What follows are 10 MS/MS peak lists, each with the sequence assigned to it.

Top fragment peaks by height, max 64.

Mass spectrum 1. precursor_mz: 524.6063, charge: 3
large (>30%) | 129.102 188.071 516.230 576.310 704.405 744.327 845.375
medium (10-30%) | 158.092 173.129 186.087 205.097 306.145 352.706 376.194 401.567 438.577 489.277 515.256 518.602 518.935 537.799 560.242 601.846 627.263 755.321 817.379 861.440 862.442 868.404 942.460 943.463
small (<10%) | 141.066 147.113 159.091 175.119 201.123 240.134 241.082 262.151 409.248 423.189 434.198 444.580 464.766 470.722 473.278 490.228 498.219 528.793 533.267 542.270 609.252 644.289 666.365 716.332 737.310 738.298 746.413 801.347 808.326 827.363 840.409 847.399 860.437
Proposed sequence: [Gln->pyro-Glu]-QEEKEQIKSLNSR
Match probability: 0.99
Precursor error: +1.3 ppm
Intensity explained: 50%
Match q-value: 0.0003
Marked peaks: y1 +R 175.119, y2 +S 262.151, y3 +N 376.194, y4 +L 489.277, y5 +S 576.310, y6 +K 704.405, y6++ 352.706, y7++ +I 409.248, y8++ +Q 473.278, y9++ +E 537.799, y10++ +K 601.846, y10+++ 401.567, y11++ +E 666.365, y11+++ 444.580, b2 +[Gln->pyro-Glu]-QE 241.082, b4 +EK 498.219, b5 +E 627.263, b6 +Q 755.321, b7 +I 868.404, b9++ +KS 542.270, y1-NH3 158.092, y8-NH3++ 464.766, y9-H2O++ 528.793, b5-H2O 609.252, b6-H2O 737.310, b6-NH3 738.298, b9-H2O++ 533.267, a7 840.409, precursor-H2O+++ 518.602, precursor-NH3+++ 518.935, int(SL-CO) 173.129, int(SL) 201.123, int(EEKE) 516.230

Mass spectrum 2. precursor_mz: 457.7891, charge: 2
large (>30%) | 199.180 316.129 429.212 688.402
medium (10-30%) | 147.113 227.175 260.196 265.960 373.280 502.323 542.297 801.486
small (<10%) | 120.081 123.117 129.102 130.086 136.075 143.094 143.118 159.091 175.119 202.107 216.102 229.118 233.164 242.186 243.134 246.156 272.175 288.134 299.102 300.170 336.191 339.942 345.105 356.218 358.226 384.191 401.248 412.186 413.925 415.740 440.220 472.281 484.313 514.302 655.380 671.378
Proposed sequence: IIWELIK
Match probability: 0.99
Precursor error: -0.0 ppm
Intensity explained: 86%
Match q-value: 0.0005
Species: Homo sapiens
Marked peaks: y1 +K 147.113, y2 +I 260.196, y3 +L 373.280, y4 +E 502.323, y5 +W 688.402, y6 +I 801.486, y6++ 401.248, b2 +II 227.175, b4 +WE 542.297, b5 +L 655.380, y1-H2O 129.102, y1-NH3 130.086, y2-H2O 242.186, y4-H2O 484.313, y5-NH3 671.378, y5-NH3++ 336.191, a2 199.180, a4 514.302, int(EL) 243.134, int(IW-CO) 272.175, int(WE-CO) 288.134, int(IW) 300.170, int(WE) 316.129, int(ELI) 356.218, int(IWE) 429.212, W immonium 159.091

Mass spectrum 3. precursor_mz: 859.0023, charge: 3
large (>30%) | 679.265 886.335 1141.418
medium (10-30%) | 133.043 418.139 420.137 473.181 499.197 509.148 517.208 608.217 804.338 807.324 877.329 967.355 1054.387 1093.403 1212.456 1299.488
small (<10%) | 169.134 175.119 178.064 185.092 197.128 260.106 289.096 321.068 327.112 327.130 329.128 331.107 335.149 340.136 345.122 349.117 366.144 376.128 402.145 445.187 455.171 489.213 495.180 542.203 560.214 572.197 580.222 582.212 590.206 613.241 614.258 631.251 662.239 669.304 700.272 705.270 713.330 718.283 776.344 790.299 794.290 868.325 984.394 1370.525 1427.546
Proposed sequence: STC[Carbamidomethyl]C[Carbamidomethyl]VPVPSC[Carbamidomethyl]GASASSC[Carbamidomethyl]QPSC[Carbamidomethyl]C[Carbamidomethyl]R
Match probability: 0.99
Precursor error: +0.1 ppm
Intensity explained: 80%
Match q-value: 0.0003
Marked peaks: y1 +R 175.119, y2 +C[Carbamidomethyl] 335.149, y3 +C[Carbamidomethyl] 495.180, y4 +S 582.212, y5 +P 679.265, y5++ 340.136, y6 +Q 807.324, y7 +C[Carbamidomethyl] 967.355, y8 +S 1054.387, y9 +S 1141.418, y10 +A 1212.456, y11 +S 1299.488, y12 +A 1370.525, y13 +G 1427.546, y14++ +C[Carbamidomethyl] 794.290, y16++ +PS 886.335, y18++ +PV 984.394, b3 +STC[Carbamidomethyl] 349.117, b4 +C[Carbamidomethyl] 509.148, b5 +V 608.217, b6 +P 705.270, b7 +V 804.338, y5-NH3 662.239, y6-NH3 790.299, y16-H2O++ 877.329, b3-H2O 331.107, b5-H2O 590.206, a5 580.222, a7 776.344, int(VP-CO) 169.134, int(PS) 185.092, int(VP) 197.128, int(C[Carbamidomethyl]V) 260.106, int(C[Carbamidomethyl]Q) 289.096, int(C[Carbamidomethyl]C[Carbamidomethyl]) 321.068, int(PSC[Carbamidomethyl]-H2O) 327.112, int(PSC[Carbamidomethyl]) 345.122, int(SC[Carbamidomethyl]Q) 376.128, int(PSC[Carbamidomethyl]G) 402.145, int(C[Carbamidomethyl]C[Carbamidomethyl]V) 420.137, int(SC[Carbamidomethyl]QP) 473.181, int(PSC[Carbamidomethyl]GAS) 560.214, C(cam) immonium 133.043

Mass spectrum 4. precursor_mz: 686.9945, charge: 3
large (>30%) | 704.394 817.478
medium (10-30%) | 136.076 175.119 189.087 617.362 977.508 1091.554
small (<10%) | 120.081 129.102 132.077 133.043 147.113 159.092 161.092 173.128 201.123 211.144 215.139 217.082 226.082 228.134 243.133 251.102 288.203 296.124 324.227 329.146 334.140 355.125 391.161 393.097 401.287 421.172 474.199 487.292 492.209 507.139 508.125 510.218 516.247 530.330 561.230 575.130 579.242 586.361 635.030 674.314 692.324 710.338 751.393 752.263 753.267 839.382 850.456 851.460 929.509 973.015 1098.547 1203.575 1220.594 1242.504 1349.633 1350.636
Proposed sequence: TSYSASIEENC[Carbamidomethyl]LSSELIR
Match probability: 0.99
Precursor error: +2.0 ppm
Intensity explained: 72%
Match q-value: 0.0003
Species: Homo sapiens
Marked peaks: y1 +R 175.119, y2 +I 288.203, y3 +L 401.287, y4 +E 530.330, y5 +S 617.362, y6 +S 704.394, y7 +L 817.478, y8 +C[Carbamidomethyl] 977.508, y9 +N 1091.554, y10 +E 1220.594, y11 +E 1349.633, b2 +TS 189.087, b5 +YSA 510.218, b7 +SI 710.338, b8 +E 839.382, b11 +ENC[Carbamidomethyl] 1242.504, y10-NH3 1203.575, b3-H2O 334.140, b4-H2O 421.172, b5-H2O 492.209, b6-H2O 579.242, b7-H2O 692.324, a2 161.092, int(SI-CO) 173.128, int(SI) 201.123, int(IE-CO) 215.139, int(SE) 217.082, int(IE) 243.133, int(SY) 251.102, C(cam) immonium 133.043, Y immonium 136.076, y11 iso1 1350.636

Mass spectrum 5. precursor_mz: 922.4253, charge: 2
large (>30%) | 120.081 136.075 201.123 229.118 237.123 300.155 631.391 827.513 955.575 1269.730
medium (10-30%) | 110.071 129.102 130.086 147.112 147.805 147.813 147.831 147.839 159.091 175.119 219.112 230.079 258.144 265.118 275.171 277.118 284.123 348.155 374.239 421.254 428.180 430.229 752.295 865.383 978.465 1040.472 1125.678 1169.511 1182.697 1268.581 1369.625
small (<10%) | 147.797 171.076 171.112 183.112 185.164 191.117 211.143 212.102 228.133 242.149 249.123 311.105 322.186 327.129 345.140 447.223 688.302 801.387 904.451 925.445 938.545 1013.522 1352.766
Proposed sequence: DIAFEVEDC[Carbamidomethyl]DYIVQK
Match probability: 0.99
Precursor error: +0.8 ppm
Intensity explained: 33%
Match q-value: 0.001
Species: Homo sapiens
Marked peaks: y1 +K 147.112, y2 +Q 275.171, y3 +V 374.239, y7 925.445, y8 +D 1040.472, y9 +E 1169.511, y10 +V 1268.581, b2 +DI 229.118, b3 +A 300.155, b4 +F 447.223, y1-H2O 129.102, y1-NH3 130.086, y2-NH3 258.144, a2 201.123, int(AFE) 348.155, F immonium 120.081, Y immonium 136.075

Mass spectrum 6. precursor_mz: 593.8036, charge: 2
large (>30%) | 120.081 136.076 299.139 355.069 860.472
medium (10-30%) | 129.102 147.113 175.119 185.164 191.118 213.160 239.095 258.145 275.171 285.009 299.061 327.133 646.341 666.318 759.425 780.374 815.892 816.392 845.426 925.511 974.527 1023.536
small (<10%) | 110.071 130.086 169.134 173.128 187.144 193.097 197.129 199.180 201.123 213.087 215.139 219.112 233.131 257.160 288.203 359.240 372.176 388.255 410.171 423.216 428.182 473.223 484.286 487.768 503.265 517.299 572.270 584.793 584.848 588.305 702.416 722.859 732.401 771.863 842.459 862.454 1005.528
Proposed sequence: YYTLEEIQK
Match probability: 0.99
Precursor error: +0.8 ppm
Intensity explained: 54%
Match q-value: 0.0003
Species: Homo sapiens
Marked peaks: y1 +K 147.113, y2 +Q 275.171, y3 +I 388.255, y4 +E 517.299, y5 +E 646.341, y6 +L 759.425, y7 +T 860.472, y8 +Y 1023.536, b2 +YY 327.133, b3 +T 428.182, y1-H2O 129.102, y1-NH3 130.086, y2-H2O 257.160, y2-NH3 258.145, y7-H2O 842.459, y8-H2O 1005.528, y8-H2O++ 503.265, b3-H2O 410.171, a2 299.139, precursor-H2O++ 584.793, int(TL-CO) 187.144, int(TL-H2O) 197.129, int(TL) 215.139, int(LEE) 372.176, int(TLEE) 473.223, Y immonium 136.076

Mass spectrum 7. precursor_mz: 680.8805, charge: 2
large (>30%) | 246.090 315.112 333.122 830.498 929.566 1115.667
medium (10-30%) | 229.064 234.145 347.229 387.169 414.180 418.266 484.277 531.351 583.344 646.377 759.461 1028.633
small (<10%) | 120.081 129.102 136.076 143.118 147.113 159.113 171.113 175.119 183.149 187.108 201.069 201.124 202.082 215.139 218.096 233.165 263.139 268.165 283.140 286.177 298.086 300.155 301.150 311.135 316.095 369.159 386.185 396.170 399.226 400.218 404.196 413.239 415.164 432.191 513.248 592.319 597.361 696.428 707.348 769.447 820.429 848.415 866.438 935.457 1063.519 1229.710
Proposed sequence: MNSVVALDLAISK
Match probability: 0.99
Precursor error: +2.4 ppm
Intensity explained: 78%
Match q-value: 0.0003
Species: Homo sapiens
Marked peaks: y1 +K 147.113, y2 +S 234.145, y3 +I 347.229, y4 +A 418.266, y5 +L 531.351, y6 +D 646.377, y7 +L 759.461, y8 +A 830.498, y9 +V 929.566, y10 +V 1028.633, y11 +S 1115.667, y12 +N 1229.710, b2 +MN 246.090, b3 +S 333.122, b4 +V 432.191, y1-H2O 129.102, b2-NH3 229.064, b3-H2O 315.112, b3-NH3 316.095, b4-H2O 414.180, b4-NH3 415.164, b5-H2O 513.248, a2 218.096, a4 404.196, int(VA-CO) 143.118, int(SV-CO) 159.113, int(VA) 171.113, int(SV) 187.108, int(IS) 201.124, int(NS) 202.082, int(SVV-H2O) 268.165, int(NSV-H2O) 283.140, int(SVV) 286.177, int(ALD) 300.155, int(NSV) 301.150, int(VALD) 399.226, int(NSVV) 400.218, int(ALDL) 413.239

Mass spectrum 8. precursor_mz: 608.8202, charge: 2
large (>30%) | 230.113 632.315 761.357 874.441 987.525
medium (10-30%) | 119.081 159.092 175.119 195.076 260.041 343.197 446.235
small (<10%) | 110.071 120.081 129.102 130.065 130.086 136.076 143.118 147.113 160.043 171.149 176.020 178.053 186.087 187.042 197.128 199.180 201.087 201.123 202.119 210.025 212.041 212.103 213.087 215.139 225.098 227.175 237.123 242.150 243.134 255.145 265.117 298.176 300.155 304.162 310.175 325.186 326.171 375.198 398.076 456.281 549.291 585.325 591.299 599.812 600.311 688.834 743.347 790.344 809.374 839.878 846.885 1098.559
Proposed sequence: TQILEWAAER
Match probability: 0.99
Precursor error: +0.9 ppm
Intensity explained: 76%
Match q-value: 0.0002
Species: Homo sapiens
Marked peaks: y1 +R 175.119, y2 +E 304.162, y3 +A 375.198, y4 +A 446.235, y5 +W 632.315, y6 +E 761.357, y7 +L 874.441, y8 +I 987.525, b2 +TQ 230.113, b3 +I 343.197, b4 +L 456.281, b5 +E 585.325, y6-H2O 743.347, y9-NH3 1098.559, y9-H2O++ 549.291, b2-H2O 212.103, b2-NH3 213.087, b3-H2O 325.186, b3-NH3 326.171, a2 202.119, precursor-H2O++ 599.812, precursor-NH3++ 600.311, int(IL-CO) 199.180, int(AE) 201.087, int(LE-CO) 215.139, int(IL) 227.175, int(QI) 242.150, int(LE) 243.134, W immonium 159.092

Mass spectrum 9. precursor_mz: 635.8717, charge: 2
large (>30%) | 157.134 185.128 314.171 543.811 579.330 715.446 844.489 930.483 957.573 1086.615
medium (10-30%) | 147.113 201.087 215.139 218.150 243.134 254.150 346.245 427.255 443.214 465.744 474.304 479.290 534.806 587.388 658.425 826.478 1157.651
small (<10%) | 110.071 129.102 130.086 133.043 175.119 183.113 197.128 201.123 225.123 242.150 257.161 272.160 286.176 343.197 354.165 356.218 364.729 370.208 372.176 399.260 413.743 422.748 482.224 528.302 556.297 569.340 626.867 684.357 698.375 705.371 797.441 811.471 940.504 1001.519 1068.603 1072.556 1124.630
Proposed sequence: LAELEGALQKAK
Match probability: 0.99
Precursor error: -0.3 ppm
Intensity explained: 85%
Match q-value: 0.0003
Marked peaks: y1 +K 147.113, y2 +A 218.150, y3 +K 346.245, y4 +Q 474.304, y5 +L 587.388, y6 +A 658.425, y7 +G 715.446, y8 +E 844.489, y8++ 422.748, y9 +L 957.573, y9++ 479.290, y10 +E 1086.615, y10++ 543.811, y11 +A 1157.651, y11++ 579.330, b2 +LA 185.128, b3 +E 314.171, b4 +L 427.255, b5 +E 556.297, b7 +GA 684.357, b8 +L 797.441, b11 +QKA 1124.630, y1-H2O 129.102, y1-NH3 130.086, y2-NH3 201.123, y8-H2O 826.478, y8-H2O++ 413.743, y10-H2O 1068.603, y10-H2O++ 534.806, a2 157.134, a3 286.176, a4 399.260, a5 528.302, precursor-H2O++ 626.867, int(AE) 201.087, int(EL-CO) 215.139, int(EL-H2O) 225.123, int(LQ) 242.150, int(EL) 243.134, int(QK) 257.161, int(ELE-H2O) 354.165, int(GALQ) 370.208, int(ELE) 372.176, int(AELE) 443.214

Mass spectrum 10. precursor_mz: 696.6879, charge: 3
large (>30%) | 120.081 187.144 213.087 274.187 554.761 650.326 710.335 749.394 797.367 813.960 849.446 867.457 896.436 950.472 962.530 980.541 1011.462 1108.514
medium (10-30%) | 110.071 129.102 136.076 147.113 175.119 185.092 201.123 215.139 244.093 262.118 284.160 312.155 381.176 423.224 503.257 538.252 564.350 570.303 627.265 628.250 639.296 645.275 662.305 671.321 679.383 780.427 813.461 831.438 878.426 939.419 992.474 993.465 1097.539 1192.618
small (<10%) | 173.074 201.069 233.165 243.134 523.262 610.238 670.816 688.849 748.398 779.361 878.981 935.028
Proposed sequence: TIVLHDTSLPDVSATDFEK
Match probability: 0.99
Precursor error: -0.2 ppm
Intensity explained: 58%
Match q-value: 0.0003
Species: Homo sapiens
Marked peaks: y1 +K 147.113, y3 +FE 423.224, y4 +D 538.252, y5 +T 639.296, y6 +A 710.335, y7 +S 797.367, y8 +V 896.436, y9 +D 1011.462, y10 +P 1108.514, y10++ 554.761, b2 +TI 215.139, b5 +VLH 564.350, b6 +D 679.383, b7 +T 780.427, b8 +S 867.457, b9 +L 980.541, b11 +PD 1192.618, y1-H2O 129.102, y7-H2O 779.361, y8-H2O 878.426, b8-H2O 849.446, b9-H2O 962.530, a2 187.144, int(PD-CO) 185.092, int(SL) 201.123, int(PD) 213.087, int(PDV) 312.155, H immonium 110.071, F immonium 120.081

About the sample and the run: The sample under study is from Homo sapiens. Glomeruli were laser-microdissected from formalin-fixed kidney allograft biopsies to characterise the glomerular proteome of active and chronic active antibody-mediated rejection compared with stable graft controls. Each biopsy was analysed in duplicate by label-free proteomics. Digestion enzyme: trypsin. Acquisition instrument: Orbitrap Fusion Lumos.